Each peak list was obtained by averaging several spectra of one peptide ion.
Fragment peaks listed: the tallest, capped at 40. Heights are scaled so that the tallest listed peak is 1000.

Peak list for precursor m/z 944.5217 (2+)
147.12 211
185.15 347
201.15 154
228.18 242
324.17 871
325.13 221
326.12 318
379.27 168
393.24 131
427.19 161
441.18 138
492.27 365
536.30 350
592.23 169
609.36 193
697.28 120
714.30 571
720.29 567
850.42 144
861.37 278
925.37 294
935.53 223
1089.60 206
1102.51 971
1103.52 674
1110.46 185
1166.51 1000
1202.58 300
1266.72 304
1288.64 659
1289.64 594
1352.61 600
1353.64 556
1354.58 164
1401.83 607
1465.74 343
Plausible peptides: {"IPLVLSVGALDM[+15.9949]VNFGAR": "90%"}
Modified residues: oxidation on M12; Calculated mass: 1887.0288 Da; Residues whose order the peaks leave open: I1-L3, S6-V7, G8-A9, D11-R18
Assignments: y2-H2O at 228.18, b3 at 324.17, b5 at 536.30, b9 at 850.42, y8 at 925.37, p-H2O^2 at 935.53, y11 at 1166.51, y13 at 1352.61, y13+i at 1353.64, y14 at 1465.74

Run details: Organism of origin: Zea mays. Fragmentation = HCD. Fragment masses are of low resolution, good to about 0.5 m/z.